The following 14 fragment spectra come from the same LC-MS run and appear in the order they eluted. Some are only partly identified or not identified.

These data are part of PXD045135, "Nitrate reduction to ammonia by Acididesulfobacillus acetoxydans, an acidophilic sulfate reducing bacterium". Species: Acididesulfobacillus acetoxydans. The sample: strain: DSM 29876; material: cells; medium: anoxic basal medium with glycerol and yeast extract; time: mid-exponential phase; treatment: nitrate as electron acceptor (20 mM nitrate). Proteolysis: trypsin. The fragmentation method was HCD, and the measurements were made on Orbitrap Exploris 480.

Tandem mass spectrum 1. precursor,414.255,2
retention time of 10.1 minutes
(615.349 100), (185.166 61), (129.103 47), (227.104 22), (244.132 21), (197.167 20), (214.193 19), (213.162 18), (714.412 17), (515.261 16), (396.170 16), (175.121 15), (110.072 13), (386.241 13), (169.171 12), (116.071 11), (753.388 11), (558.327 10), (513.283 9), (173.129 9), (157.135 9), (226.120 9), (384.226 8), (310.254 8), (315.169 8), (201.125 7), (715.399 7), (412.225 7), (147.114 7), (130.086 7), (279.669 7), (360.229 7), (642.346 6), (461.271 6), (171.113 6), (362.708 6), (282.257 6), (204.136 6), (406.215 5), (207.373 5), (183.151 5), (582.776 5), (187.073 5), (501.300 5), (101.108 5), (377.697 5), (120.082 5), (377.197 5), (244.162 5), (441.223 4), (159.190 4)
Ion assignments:
y7+: 615.349
a2+: 185.166
y1-H2O+: 129.103
b2+: 213.162
y8+: 714.412
y6+: 558.327
TGVG internal: 315.169
PTGVG internal: 412.225
y1+: 147.114
y1-NH3+: 130.086
y6++: 279.669
y4+: 360.229
y5+: 461.271
y2+: 204.136
K immonium: 101.108
Interpretation: LVGPTGVGK
How sure: confident
Mods: none | Matched intensity: 48% | Residues the ladder does not order: G6-V7

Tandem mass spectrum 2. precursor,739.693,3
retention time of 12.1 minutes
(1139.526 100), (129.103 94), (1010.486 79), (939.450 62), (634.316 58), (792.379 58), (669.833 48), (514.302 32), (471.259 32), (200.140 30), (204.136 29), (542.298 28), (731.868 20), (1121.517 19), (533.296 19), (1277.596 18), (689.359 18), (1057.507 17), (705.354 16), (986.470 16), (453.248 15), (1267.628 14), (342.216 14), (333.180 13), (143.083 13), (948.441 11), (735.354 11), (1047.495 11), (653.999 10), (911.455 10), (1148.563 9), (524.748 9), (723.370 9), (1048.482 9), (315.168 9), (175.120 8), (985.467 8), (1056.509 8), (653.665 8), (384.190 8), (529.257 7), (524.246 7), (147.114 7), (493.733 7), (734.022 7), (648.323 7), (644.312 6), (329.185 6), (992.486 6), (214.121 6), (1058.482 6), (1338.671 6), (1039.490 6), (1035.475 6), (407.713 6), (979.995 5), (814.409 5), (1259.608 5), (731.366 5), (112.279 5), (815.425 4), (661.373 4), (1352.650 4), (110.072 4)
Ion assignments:
y1-H2O+: 129.103
b5+: 634.316
y17++: 792.379
y11+: 1057.507
b6+: 705.354
y10+: 986.470
b10+: 1047.495
b10++ iso1: 524.748
y11++: 529.257
b10++: 524.246
y1+: 147.114
y10++: 493.733
p-NH3+++: 734.022
y6+: 644.312
b20++: 992.486
y11-H2O+: 1039.490
y8++: 407.713
y8+: 814.409
H immonium: 110.072
Interpretation: KYIDNANGNGLAGN(deam)GLHESGSK
How sure: fairly confident
Mods: deamidation on N14 | Matched intensity: 31% | Residues the ladder does not order: K1-N5, N7-G10, G13-N14, G15-L16, H17-G20

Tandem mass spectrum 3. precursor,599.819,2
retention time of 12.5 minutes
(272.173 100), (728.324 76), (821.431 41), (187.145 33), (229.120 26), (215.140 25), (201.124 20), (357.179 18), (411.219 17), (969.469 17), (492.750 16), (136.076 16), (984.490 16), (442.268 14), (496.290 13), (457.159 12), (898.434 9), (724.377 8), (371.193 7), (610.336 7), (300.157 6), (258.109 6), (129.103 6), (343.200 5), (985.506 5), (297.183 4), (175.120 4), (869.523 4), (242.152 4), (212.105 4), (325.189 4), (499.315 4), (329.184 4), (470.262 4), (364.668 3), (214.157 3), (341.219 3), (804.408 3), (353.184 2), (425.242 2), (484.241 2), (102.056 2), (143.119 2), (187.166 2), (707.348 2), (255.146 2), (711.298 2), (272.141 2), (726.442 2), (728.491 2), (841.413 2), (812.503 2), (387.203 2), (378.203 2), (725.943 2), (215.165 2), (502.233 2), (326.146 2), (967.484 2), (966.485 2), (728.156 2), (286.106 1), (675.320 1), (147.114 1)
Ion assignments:
y7+: 821.431
a2+: 187.145
b2+: 215.140
y7++: 411.219
y8++: 492.750
Y immonium: 136.076
y8+: 984.490
y4+: 496.290
y6+: 724.377
y5+: 610.336
y1-H2O+: 129.103
y7-NH3+: 804.408
y8-NH3++: 484.241
y6-NH3+: 707.348
b3+: 378.203
PNN internal: 326.146
PNNPH(ox)V internal: 675.320
y1+: 147.114
Interpretation: TIYPNNPH(ox)VK
How sure: tentative
Alternatives: TIYPNNP(ox)HVK (doubtful)

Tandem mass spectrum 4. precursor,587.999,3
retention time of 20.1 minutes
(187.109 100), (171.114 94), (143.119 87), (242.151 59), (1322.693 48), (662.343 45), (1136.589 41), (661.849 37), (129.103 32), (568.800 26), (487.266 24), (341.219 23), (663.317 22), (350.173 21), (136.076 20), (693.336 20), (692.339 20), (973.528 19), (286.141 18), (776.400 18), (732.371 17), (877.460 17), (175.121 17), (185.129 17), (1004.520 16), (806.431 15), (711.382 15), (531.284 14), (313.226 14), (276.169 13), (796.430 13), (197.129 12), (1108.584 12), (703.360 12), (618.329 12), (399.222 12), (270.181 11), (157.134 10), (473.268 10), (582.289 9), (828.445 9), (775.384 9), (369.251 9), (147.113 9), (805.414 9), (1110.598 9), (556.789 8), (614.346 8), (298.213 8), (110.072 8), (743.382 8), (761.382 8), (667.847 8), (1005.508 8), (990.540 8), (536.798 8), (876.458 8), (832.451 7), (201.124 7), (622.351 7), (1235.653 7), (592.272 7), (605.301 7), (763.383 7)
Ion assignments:
y2+: 187.109
b2+: 171.114
a2+: 143.119
b3+: 242.151
y12+: 1322.693
y12++: 661.849
b4+: 341.219
y3+: 350.173
Y immonium: 136.076
y13++: 711.382
a4+: 313.226
y15++: 796.430
VP internal: 197.129
AVV internal: 270.181
b16-NH3++: 828.445
H immonium: 110.072
Interpretation: VAAVVPDSAHRPIVYPA
How sure: fairly confident
Mods: none | Matched intensity: 46% | Residues the ladder does not order: V1-A2, P6-V14, P16-A17

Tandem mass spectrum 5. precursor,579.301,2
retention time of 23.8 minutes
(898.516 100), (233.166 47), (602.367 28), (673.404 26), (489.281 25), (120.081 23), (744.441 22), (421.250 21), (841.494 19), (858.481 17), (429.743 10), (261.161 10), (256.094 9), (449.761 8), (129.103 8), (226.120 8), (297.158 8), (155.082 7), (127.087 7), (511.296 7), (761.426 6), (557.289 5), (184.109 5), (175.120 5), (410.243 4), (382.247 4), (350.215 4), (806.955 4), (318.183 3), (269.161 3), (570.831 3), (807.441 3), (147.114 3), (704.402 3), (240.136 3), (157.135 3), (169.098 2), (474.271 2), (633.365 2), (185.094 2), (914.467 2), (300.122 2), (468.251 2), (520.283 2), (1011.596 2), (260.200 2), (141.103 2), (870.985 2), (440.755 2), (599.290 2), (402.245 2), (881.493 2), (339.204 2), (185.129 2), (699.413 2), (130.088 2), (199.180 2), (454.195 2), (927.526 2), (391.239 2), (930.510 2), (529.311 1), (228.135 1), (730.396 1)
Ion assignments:
y8+: 858.481
y8++: 429.743
y1-H2O+: 129.103
y7+: 761.426
y1+: 147.114
y6+: 704.402
y5+: 633.365
b2+: 185.094
b3+: 300.122
y4+: 520.283
y2+: 260.200
y1-NH3+: 130.088
b5+: 454.195
y3+: 391.239
Interpretation: T(-h2o)TDPGALEMLK
How sure: doubtful
Alternatives: TT(-h2o)DPGALEMLK (doubtful); TTD(-h2o)PGALEMLK (doubtful)

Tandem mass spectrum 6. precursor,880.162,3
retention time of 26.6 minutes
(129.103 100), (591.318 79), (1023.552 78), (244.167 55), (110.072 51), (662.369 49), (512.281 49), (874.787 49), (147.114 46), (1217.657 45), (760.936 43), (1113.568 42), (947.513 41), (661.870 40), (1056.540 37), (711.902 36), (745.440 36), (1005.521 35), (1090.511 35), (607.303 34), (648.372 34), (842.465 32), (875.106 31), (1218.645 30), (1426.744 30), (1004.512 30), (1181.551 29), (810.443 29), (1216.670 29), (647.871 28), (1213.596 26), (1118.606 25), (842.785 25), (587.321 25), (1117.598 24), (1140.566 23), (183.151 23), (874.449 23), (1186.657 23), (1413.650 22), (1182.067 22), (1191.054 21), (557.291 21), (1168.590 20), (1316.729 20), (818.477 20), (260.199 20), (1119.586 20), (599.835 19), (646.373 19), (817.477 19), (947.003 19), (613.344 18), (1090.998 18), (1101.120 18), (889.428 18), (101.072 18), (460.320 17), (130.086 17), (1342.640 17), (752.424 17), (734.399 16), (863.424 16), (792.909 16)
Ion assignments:
y1-H2O+: 129.103
y5+: 591.318
y2+: 244.167
H immonium: 110.072
b12++ iso1: 662.369
y1+: 147.114
b14++: 760.936
b12++: 661.870
b7+: 745.440
y9+ iso1: 1005.521
y9+: 1004.512
y11+: 1216.670
y10+ iso1: 1118.606
y10+: 1117.598
a2+: 183.151
y11-H2O++: 599.835
b6+: 646.373
b15++: 817.477
Q immonium: 101.072
y1-NH3+: 130.086
b14-NH3++: 752.424
Interpretation: LPQVAHVPLETHVVIVQADPYSPK selected as M+1
How sure: fairly confident
Mods: none | Matched intensity: 39% | Residues the ladder does not order: L1-H6, P8-H12, V16-D19, P20-S22

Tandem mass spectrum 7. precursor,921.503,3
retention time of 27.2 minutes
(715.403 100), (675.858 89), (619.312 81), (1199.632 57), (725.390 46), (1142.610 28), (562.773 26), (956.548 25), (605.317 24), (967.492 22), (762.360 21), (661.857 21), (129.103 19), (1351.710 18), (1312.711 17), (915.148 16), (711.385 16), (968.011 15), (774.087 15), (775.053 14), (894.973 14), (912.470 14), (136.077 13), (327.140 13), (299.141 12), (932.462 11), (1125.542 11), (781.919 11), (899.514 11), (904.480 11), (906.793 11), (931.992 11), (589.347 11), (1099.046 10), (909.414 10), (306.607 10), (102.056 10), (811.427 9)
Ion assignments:
y7+: 715.403
b11++: 675.858
b10++: 619.312
y13+: 1199.632
b12++: 725.390
y12+: 1142.610
b9++: 562.773
y10+: 956.548
b18++: 967.492
b6+: 762.360
y1-H2O+: 129.103
y14+: 1312.711
p-H2O+++: 915.148
b16-NH3++: 894.973
Y immonium: 136.077
b2+: 327.140
a2+: 299.141
b13++: 781.919
y9+: 899.514
b17++: 931.992
PQHLL internal: 589.347
E immonium: 102.056
Interpretation: YYAQVHPQHLLVIGGEGAIPSAELAK selected as M+1
How sure: fairly confident
Mods: none | Matched intensity: 75% | Residues the ladder does not order: A3-H6, P7-H9, G15-E16, P20-K26

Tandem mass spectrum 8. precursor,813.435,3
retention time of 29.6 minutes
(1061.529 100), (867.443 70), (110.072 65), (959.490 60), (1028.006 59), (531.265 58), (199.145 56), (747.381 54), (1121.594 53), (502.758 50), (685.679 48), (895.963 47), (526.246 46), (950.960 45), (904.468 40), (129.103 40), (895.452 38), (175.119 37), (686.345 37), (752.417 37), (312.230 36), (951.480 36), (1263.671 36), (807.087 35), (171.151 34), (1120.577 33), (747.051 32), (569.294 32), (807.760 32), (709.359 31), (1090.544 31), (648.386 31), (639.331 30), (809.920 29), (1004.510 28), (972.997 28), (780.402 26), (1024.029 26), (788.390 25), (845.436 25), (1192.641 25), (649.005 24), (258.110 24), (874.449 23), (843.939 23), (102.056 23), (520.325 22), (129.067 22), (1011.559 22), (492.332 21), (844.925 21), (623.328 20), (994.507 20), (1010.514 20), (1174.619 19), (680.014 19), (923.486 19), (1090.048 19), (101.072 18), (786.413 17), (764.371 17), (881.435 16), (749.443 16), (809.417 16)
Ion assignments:
y9+: 1061.529
y7+: 867.443
H immonium: 110.072
y18++: 959.490
y19++: 1028.006
y9++: 531.265
b2+: 199.145
y21+++ iso1: 747.381
y8++: 502.758
y4+: 526.246
y18-NH3++: 950.960
y17++: 895.452
y1+: 175.119
y6+: 752.417
b3+: 312.230
b13+: 1263.671
p-H2O+++: 807.087
a2+: 171.151
y21+++: 747.051
y13++: 709.359
b6+: 648.386
y5+: 639.331
y8+: 1004.510
y15++: 788.390
b12+: 1192.641
b5+: 520.325
a5+: 492.332
y16++: 844.925
y11++: 623.328
y10+: 1174.619
Q immonium: 101.072
b7+: 749.443
Interpretation: VVLAHQTLTGGDAIGHDILGMYR selected as M+1
How sure: confident
Mods: none | Matched intensity: 59% | Residues the ladder does not order: T9-G10, G11-D12, G20-Y22

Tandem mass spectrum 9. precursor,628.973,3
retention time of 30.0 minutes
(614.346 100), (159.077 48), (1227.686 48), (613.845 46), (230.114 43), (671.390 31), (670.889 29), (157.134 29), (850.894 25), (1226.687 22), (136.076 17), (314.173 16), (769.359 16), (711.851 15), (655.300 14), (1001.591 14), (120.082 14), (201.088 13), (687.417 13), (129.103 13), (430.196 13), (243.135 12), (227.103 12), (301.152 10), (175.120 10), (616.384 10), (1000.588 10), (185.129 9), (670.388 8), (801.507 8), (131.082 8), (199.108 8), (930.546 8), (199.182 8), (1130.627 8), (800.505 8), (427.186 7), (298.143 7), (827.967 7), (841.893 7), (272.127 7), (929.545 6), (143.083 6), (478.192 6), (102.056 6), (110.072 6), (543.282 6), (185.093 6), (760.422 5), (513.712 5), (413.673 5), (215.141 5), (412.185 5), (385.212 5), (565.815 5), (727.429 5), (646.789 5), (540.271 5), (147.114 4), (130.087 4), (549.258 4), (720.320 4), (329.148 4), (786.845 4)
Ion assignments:
a2+: 157.134
y15++: 850.894
Y immonium: 136.076
y14++: 769.359
y13++: 711.851
y12++: 655.300
y1-H2O+: 129.103
b2+: 185.129
y15-H2O++: 841.893
E immonium: 102.056
y7+: 760.422
y12-NH3++: 646.789
y1+: 147.114
y1-NH3+: 130.087
y10++: 549.258
Interpretation: ALYDLPDEAVSVQAVEK with a calcium ion in place of two protons (+37.947 Da) (unlocalised)
How sure: tentative

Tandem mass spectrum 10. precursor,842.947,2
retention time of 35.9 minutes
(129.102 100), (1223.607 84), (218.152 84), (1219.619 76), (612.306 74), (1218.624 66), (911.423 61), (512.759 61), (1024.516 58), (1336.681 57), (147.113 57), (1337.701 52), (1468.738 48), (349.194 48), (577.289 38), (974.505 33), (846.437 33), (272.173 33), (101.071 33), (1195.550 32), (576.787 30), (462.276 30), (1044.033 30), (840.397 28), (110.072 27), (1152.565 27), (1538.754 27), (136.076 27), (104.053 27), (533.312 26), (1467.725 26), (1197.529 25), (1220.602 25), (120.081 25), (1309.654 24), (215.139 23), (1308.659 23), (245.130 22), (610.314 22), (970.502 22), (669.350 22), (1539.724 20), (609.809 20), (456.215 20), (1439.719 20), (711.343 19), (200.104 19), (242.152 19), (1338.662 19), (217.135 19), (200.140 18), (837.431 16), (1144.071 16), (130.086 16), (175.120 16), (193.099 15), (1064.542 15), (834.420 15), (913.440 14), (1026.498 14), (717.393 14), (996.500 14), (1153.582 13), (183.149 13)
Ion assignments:
y1-H2O+: 129.102
b12+: 1223.607
y2+: 218.152
b12++: 612.306
b9+: 911.423
b10++: 512.759
b10+: 1024.516
b13+: 1336.681
y1+: 147.113
y3+: 349.194
b11++ iso1: 577.289
Q immonium: 101.071
b11++: 576.787
y4+: 462.276
b8+: 840.397
b11+: 1152.565
b15+: 1538.754
M immonium: 104.053
y5+: 533.312
b14+: 1467.725
LM internal: 245.130
b9++: 456.215
b7+: 711.343
QA internal: 200.104
IQ internal: 242.152
LM-CO internal: 217.135
y2-H2O+: 200.140
y1-NH3+: 130.086
b2-H2O+: 193.099
p-NH3++: 834.420
Interpretation: LN(-nh3)GTRADEAIQALMAK
How sure: leaning

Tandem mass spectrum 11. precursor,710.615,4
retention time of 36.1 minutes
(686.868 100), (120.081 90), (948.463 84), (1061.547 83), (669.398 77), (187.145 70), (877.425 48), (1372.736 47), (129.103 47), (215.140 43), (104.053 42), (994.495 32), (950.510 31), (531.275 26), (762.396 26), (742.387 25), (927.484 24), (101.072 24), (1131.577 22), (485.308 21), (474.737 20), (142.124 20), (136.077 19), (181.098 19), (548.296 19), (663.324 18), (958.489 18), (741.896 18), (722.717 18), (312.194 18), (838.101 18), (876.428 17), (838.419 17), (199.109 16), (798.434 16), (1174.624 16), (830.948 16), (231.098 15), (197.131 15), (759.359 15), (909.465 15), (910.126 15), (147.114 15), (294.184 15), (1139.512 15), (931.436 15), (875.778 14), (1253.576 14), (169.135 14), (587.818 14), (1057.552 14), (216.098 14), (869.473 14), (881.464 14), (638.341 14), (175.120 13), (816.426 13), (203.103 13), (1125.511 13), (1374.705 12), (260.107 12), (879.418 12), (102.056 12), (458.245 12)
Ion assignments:
y12++: 686.868
F immonium: 120.081
y8+: 948.463
b10+: 1061.547
a2+: 187.145
y7+: 877.425
y12+: 1372.736
b2+: 215.140
M immonium: 104.053
b10++: 531.275
y6+: 762.396
y13-NH3++: 742.387
Q immonium: 101.072
y8++: 474.737
PT-H2O internal: 181.098
y4+: 548.296
y5+: 663.324
y13-H2O++: 741.896
PTI internal: 312.194
PT internal: 199.109
y10+: 1174.624
b2-H2O+: 197.131
y24+++: 909.465
PTI-H2O internal: 294.184
y8-NH3+: 931.436
y23+++: 875.778
y10++: 587.818
TN internal: 216.098
y11++: 638.341
y1+: 175.120
y14++: 816.426
MQ internal: 260.107
y12+++: 458.245
Interpretation: LTNN(deam)GLDKGFFMQPTILADVDNKMR
How sure: leaning
Alternatives: LTNNGLDKGFFMQPTILADVDNKMR selected as M+1 (doubtful); LTN(deam)NGLDKGFFMQPTILADVDNKMR (doubtful)

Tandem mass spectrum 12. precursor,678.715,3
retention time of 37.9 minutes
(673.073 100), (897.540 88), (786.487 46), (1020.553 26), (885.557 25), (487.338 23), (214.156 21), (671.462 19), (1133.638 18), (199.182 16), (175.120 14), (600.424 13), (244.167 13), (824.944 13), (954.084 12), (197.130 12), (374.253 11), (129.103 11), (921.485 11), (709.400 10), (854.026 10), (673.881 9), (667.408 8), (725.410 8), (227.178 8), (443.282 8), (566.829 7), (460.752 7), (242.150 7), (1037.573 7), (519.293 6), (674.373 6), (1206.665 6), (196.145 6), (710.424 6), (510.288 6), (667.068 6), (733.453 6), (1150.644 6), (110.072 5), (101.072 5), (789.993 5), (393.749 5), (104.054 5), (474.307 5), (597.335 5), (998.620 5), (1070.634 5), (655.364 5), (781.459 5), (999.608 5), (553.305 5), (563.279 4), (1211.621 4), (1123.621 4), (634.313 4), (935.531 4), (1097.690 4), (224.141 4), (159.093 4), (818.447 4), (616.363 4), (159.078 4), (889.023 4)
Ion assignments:
a2+: 199.182
y14++: 824.944
y1-H2O+: 129.103
b2+: 227.178
y6+: 710.424
H immonium: 110.072
y5+: 597.335
y7+: 781.459
y10+: 1211.621
W immonium: 159.093
Interpretation: LLGTPLNLDEWALAHELK selected as M+1
How sure: fairly confident
Mods: none | Matched intensity: 10% | Residues the ladder does not order: G3-T4, P5-L8, D9-W11, A14-K18

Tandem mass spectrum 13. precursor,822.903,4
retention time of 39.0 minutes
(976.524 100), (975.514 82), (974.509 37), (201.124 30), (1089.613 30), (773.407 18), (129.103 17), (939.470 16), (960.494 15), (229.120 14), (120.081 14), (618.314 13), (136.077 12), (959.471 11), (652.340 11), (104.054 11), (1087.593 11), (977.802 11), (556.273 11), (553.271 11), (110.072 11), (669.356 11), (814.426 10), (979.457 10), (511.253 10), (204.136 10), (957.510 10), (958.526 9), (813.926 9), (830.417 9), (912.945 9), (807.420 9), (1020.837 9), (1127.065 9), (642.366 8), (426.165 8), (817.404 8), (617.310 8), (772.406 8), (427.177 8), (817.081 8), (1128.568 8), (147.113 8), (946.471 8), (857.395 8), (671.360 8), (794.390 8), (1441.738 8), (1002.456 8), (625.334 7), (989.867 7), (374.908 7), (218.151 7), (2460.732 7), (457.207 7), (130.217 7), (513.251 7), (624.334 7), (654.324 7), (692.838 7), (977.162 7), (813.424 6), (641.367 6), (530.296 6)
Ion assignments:
a2+: 201.124
y1-H2O+: 129.103
y25+++: 939.470
b2+: 229.120
F immonium: 120.081
y8+: 959.471
M immonium: 104.054
H immonium: 110.072
y27+++: 1020.837
y1+: 147.113
y14++: 794.390
y18++: 1002.456
b6-H2O+: 625.334
y2+: 218.151
y26+++: 977.162
Interpretation: EVMLGIRPEFIN(deam)DDAAFMAAHPDWTLEAK
How sure: leaning

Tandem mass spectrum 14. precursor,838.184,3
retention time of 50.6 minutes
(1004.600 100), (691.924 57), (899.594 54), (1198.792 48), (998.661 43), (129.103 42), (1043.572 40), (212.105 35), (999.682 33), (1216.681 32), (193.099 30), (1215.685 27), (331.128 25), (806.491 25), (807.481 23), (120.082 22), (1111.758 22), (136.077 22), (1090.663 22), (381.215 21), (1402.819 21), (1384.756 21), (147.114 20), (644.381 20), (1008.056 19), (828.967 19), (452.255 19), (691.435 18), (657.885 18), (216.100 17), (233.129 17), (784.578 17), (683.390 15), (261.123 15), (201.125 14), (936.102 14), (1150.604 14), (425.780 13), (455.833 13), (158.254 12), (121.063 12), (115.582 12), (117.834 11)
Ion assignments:
b10+: 1004.600
y8+: 899.594
y11+: 1198.792
y9+: 998.661
y1-H2O+: 129.103
PN internal: 212.105
b12+ iso1: 1216.681
b2-H2O+: 193.099
b12+: 1215.685
b8+: 806.491
b16++: 807.481
y10+: 1111.758
b4+: 381.215
b14-NH3+: 1384.756
y1+: 147.114
b5+: 452.255
b13++: 657.885
y7+: 784.578
SL internal: 201.125
Interpretation: LN(-nh3)GLAVRVPTPNVSLVDLVAILKK
How sure: doubtful